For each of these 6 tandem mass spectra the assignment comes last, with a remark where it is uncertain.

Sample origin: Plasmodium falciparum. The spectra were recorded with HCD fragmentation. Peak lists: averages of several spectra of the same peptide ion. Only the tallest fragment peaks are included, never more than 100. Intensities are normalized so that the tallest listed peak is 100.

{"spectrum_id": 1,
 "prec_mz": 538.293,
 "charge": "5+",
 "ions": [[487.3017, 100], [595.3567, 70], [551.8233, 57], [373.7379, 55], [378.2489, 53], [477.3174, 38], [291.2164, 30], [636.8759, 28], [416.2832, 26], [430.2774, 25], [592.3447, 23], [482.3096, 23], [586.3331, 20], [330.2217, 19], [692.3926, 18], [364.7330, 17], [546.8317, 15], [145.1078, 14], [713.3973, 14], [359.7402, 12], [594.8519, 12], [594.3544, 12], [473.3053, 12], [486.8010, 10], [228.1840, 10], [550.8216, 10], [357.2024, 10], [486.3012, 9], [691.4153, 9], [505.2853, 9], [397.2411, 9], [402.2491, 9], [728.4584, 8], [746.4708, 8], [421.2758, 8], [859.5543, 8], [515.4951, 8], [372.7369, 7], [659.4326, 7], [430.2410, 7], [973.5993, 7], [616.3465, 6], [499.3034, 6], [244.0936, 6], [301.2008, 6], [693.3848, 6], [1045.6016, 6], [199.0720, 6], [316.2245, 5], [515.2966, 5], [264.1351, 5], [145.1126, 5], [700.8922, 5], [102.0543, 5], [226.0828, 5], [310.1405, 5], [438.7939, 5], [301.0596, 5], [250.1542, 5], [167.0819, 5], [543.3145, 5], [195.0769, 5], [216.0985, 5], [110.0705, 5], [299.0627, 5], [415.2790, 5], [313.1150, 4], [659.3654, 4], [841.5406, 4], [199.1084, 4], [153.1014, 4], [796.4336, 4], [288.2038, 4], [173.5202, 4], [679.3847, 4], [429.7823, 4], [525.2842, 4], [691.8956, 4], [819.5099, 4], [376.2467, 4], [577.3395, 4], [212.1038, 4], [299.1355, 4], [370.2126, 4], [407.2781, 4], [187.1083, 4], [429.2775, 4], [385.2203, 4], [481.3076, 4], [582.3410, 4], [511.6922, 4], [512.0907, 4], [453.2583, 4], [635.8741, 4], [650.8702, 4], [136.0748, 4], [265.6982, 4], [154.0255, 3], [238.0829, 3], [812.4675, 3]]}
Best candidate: (itraq4)-IK(itraq4)ESINES(ph)QTPEK(itraq4)VDVSK(itraq4) - 55%; else (itraq4)-IK(itraq4)ESINESQT(ph)PEK(itraq4)VDVSK(itraq4) - 40%
The fragments leave the site open.
Identified fragments (top candidate): 291.2164 y1; 378.2489 y2; 477.3174 y3; 592.3447 y4; 691.4153 y5; 482.3096 y6++; 546.8317 y7++; 595.3567 y8++; 397.2411 y8+++; 265.6982 b2++; 659.4326 b3; 330.2217 b3++; 746.4708 b4; 373.7379 b4++; 859.5543 b5; 430.2774 b5++; 973.5993 b6; 487.3017 b6++; 551.8233 b7++; 473.3053 y6-H2O++; 636.8759 y9-H2O++; 728.4584 b4-H2O; 364.7330 b4-H2O++; 841.5406 b5-H2O; 421.2758 b5-H2O++; 543.3145 b7-NH3++; 586.3331 b8-H3PO4++; 700.8922 b10-H3PO4++; 187.1083 internal VS; 199.1084 internal TP; 216.0985 internal NE-CO; 226.0828 internal NE-H2O; 244.0936 internal NE; 402.2491 internal K(itraq4)E; 499.3034 internal PEK(itraq4); 616.3465 internal EK(itraq4)VD; 713.3973 internal PEK(itraq4)VD; 812.4675 internal PEK(itraq4)VDV; 102.0543 immonium E; 145.1078 whole tag

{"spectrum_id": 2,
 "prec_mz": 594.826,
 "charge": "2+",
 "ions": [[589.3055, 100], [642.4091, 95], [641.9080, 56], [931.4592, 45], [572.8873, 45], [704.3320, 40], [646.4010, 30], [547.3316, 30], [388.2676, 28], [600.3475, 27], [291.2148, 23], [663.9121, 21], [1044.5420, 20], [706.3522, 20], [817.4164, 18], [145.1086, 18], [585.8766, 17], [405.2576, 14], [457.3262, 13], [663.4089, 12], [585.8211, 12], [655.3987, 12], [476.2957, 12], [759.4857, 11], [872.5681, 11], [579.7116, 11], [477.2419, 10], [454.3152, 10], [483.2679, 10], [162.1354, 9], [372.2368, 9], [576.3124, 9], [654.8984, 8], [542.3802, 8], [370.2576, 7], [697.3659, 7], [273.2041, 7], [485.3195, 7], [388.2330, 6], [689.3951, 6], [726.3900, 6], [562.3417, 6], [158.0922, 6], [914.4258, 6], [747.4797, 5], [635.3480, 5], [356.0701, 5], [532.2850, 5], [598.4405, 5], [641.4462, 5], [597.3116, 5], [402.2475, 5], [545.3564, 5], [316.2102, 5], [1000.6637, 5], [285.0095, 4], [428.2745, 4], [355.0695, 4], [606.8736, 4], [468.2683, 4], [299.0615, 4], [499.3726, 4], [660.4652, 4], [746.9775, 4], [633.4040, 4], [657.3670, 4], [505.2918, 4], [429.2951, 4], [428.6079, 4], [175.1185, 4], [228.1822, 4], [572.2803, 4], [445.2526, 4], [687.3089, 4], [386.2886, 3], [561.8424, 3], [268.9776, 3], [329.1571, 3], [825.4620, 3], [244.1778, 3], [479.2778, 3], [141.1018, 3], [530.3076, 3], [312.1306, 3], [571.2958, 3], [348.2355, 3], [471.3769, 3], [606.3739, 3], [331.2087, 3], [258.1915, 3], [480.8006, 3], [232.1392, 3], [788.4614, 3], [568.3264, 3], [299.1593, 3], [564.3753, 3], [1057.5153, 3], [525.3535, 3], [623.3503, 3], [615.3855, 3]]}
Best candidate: (itraq4)-INIDGSVNGR - 99%
Explained intensity: 32%
Cleavages seen: 8 of 9
Order taken from the database: V7-N8
Identified fragments: 175.1185 y1; 232.1392 y2; 445.2526 y4; 532.2850 y5; 589.3055 y6; 704.3320 y7; 817.4164 y8; 931.4592 y9; 258.1915 b1; 372.2368 b2; 485.3195 b3; 600.3475 b4; 657.3670 b5; 158.0922 y1-NH3; 329.1571 y3-NH3; 571.2958 y6-H2O; 572.2803 y6-NH3; 687.3089 y7-NH3; 914.4258 y9-NH3; 726.3900 b6-H2O; 825.4620 b7-H2O; 457.3262 a3; 585.8211 precursor-H2O++; 145.1086 whole tag

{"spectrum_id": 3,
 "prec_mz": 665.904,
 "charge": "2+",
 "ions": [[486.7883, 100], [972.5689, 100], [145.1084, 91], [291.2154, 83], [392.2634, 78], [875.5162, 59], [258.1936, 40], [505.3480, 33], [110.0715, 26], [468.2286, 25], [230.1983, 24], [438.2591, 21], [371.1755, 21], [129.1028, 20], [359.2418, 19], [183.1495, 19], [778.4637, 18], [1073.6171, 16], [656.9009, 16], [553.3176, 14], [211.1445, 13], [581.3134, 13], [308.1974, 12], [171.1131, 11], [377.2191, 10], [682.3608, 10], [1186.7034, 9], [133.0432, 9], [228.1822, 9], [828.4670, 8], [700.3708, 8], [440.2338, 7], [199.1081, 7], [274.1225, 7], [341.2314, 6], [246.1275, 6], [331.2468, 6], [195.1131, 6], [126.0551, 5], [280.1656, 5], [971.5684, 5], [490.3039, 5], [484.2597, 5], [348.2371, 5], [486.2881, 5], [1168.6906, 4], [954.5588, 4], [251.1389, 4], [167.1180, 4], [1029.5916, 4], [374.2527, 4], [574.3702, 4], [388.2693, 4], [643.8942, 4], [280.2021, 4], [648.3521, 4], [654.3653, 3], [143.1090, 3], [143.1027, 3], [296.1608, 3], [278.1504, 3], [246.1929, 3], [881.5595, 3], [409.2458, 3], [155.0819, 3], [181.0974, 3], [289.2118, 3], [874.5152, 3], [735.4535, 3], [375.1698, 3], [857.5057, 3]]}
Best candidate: (itraq4)-LTPPLC(cam)ITK(itraq4) - 99%
Explained intensity: 82%
Cleavages seen: 7 of 8
Protein: Ornithine aminotransferase (OAT, Q6LFH8)
Location: 385-393
Order taken from the database: L5-C6
Identified fragments: 291.2154 y1; 392.2634 y2; 505.3480 y3; 778.4637 y5; 875.5162 y6; 438.2591 y6++; 972.5689 y7; 486.7883 y7++; 1073.6171 y8; 258.1936 b1; 359.2418 b2; 374.2527 y2-H2O; 648.3521 y4-NH3; 857.5057 y6-H2O; 954.5588 y7-H2O; 341.2314 b2-H2O; 230.1983 a1; 331.2468 a2; 656.9009 precursor-H2O++; 167.1180 internal PP-CO; 171.1131 internal TP-CO; 181.0974 internal TP-H2O; 183.1495 internal PL-CO; 195.1131 internal PP; 199.1081 internal TP; 211.1445 internal PL; 246.1275 internal LC(cam)-CO; 274.1225 internal LC(cam); 278.1504 internal TPP-H2O; 296.1608 internal TPP; 308.1974 internal PPL; 371.1755 internal PLC(cam); 375.1698 internal C(cam)IT; 409.2458 internal TPPL; 468.2286 internal PPLC(cam); 484.2597 internal PLC(cam)I; 581.3134 internal PPLC(cam)I; 682.3608 internal PPLC(cam)IT; 133.0432 immonium C(cam); 145.1084 whole tag

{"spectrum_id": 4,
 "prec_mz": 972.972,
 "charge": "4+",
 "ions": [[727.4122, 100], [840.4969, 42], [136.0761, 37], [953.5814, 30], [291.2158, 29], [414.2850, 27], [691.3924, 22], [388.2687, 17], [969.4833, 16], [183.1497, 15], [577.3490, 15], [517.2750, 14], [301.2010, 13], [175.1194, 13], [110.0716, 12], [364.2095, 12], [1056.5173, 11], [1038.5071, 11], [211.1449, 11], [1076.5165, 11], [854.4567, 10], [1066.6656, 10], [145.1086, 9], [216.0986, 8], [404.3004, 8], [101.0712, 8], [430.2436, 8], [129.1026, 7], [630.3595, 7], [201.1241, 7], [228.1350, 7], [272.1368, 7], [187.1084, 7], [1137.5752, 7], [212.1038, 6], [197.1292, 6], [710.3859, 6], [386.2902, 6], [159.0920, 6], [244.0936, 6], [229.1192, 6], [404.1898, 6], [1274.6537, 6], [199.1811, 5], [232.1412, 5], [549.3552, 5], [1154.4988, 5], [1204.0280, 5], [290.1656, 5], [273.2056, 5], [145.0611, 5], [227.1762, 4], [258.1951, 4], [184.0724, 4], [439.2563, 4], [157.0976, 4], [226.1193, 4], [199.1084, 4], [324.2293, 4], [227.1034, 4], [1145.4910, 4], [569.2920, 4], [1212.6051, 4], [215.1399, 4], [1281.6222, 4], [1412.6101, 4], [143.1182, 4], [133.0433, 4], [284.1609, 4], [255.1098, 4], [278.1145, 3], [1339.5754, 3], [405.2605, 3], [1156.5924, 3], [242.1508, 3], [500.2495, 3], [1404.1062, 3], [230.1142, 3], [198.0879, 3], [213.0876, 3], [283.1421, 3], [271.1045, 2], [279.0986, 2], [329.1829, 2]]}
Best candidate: (itraq4)-GVLYNYDSVGSYC(cam)EATHSC(cam)VGSGSQLILPILDNR - 99%
Explained intensity: 76%
Cleavages seen: 18 of 33
Order taken from the database: G1-V2, V9-G10, S11-C19, G21-Q25, D32-N33
Identified fragments: 175.1194 y1; 404.1898 y3; 517.2750 y4; 630.3595 y5; 727.4122 y6; 364.2095 y6++; 840.4969 y7; 953.5814 y8; 1066.6656 y9; 301.2010 b2; 414.2850 b3; 577.3490 b4; 691.3924 b5; 854.4567 b6; 969.4833 b7; 1056.5173 b8; 1212.6051 b10; 1154.4988 b19++; 1204.0280 b20++; 272.1368 y2-NH3; 500.2495 y4-NH3; 710.3859 y6-NH3; 1038.5071 b8-H2O; 1137.5752 b9-H2O; 1281.6222 b11-H2O; 1145.4910 b19-H2O++; 1339.5754 b24-NH3++; 273.2056 a2; 386.2902 a3; 549.3552 a4; 129.1026 internal VG-CO; 145.0611 internal GS; 157.0976 internal VG; 183.1497 internal LP-CO; 187.1084 internal SV; 198.0879 internal SQ-H2O; 199.1811 internal LI-CO; 201.1241 internal LD-CO; 211.1449 internal LP; 216.0986 internal SQ; 227.1762 internal LI; 229.1192 internal LD; 242.1508 internal QL; 278.1145 internal YN; 279.0986 internal YD; 324.2293 internal ILP; 329.1829 internal SQL; 439.2563 internal PILD; 101.0712 immonium Q; 110.0716 immonium H; 133.0433 immonium C(cam); 136.0761 immonium Y; 145.1086 whole tag

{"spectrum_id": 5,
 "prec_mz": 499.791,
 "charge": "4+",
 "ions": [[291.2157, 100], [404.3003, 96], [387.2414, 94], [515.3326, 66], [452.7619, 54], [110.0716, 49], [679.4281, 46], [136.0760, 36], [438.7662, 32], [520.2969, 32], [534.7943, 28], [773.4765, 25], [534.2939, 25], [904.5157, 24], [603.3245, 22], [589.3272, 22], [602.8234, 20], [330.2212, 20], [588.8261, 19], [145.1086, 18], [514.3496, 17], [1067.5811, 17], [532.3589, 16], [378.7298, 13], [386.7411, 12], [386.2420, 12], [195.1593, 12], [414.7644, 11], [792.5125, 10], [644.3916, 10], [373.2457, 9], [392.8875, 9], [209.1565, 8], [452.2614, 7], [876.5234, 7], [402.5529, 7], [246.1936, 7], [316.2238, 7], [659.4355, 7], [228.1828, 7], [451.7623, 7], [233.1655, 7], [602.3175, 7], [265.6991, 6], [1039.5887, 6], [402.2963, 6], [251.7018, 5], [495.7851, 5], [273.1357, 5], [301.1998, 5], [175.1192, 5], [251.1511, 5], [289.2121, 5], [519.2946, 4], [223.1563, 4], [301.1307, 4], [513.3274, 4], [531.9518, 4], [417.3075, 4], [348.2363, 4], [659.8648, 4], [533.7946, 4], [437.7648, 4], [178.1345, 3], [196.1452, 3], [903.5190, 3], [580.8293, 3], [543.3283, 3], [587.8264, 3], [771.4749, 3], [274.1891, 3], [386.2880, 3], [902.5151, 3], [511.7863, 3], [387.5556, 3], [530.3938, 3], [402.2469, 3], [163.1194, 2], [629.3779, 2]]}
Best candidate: (itraq4)-K(itraq4)LENMYHLFQLK(itraq4) - 99%
Explained intensity: 72%
Cleavages seen: 11 of 11
Order taken from the database: none
Identified fragments: 291.2157 y1; 404.3003 y2; 532.3589 y3; 679.4281 y4; 792.5125 y5; 417.3075 b1; 209.1565 b1++; 530.3938 b2; 265.6991 b2++; 659.4355 b3; 330.2212 b3++; 773.4765 b4; 387.2414 b4++; 904.5157 b5; 452.7619 b5++; 1067.5811 b6; 534.2939 b6++; 602.8234 b7++; 274.1891 y1-NH3; 386.2880 y2-H2O; 514.3496 y3-H2O; 515.3326 y3-NH3; 378.7298 b4-NH3++; 876.5234 a5; 1039.5887 a6; 223.1563 internal HL-CO; 251.1511 internal HL; 273.1357 internal YH-CO; 301.1307 internal YH; 110.0716 immonium H; 136.0760 immonium Y; 145.1086 whole tag; 534.7943 b6++ isotope; 603.3245 b7++ isotope

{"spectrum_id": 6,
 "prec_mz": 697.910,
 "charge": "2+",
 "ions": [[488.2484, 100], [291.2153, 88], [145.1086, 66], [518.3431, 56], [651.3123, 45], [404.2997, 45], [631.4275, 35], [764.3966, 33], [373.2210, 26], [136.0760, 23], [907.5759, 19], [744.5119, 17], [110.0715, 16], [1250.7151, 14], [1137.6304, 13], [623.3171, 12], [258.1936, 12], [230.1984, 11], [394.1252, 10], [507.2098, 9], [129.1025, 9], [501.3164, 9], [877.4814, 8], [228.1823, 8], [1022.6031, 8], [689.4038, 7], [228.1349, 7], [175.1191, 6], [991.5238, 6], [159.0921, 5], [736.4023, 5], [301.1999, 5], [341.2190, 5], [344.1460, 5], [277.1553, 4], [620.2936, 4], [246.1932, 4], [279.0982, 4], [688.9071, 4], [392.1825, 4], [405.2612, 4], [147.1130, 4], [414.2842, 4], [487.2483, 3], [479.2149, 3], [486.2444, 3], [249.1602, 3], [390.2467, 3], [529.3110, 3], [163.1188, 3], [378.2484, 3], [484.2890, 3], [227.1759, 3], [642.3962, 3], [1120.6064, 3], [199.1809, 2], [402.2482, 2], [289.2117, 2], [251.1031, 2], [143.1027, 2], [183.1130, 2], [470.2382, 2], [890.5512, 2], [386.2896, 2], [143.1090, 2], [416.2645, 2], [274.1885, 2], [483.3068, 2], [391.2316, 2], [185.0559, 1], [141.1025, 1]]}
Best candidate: (itraq4)-IDDYLINLK(itraq4) - 99%
Explained intensity: 84%
Cleavages seen: 8 of 8
Protein: Merozoite surface protein 1 (MSP1, Q8I0U8)
Location: 1514-1522
Order taken from the database: none
Identified fragments: 291.2153 y1; 404.2997 y2; 518.3431 y3; 631.4275 y4; 744.5119 y5; 907.5759 y6; 1022.6031 y7; 1137.6304 y8; 258.1936 b1; 373.2210 b2; 488.2484 b3; 651.3123 b4; 764.3966 b5; 877.4814 b6; 991.5238 b7; 274.1885 y1-NH3; 386.2896 y2-H2O; 501.3164 y3-NH3; 890.5512 y6-NH3; 1120.6064 y8-NH3; 470.2382 b3-H2O; 230.1984 a1; 623.3171 a4; 736.4023 a5; 688.9071 precursor-H2O++; 689.4038 precursor-NH3++; 199.1809 internal LI-CO; 227.1759 internal LI; 228.1349 internal IN; 249.1602 internal YL-CO; 251.1031 internal DY-CO; 277.1553 internal YL; 279.0982 internal DY; 341.2190 internal LIN; 392.1825 internal DYL; 394.1252 internal DDY; 507.2098 internal DDYL; 136.0760 immonium Y; 145.1086 whole tag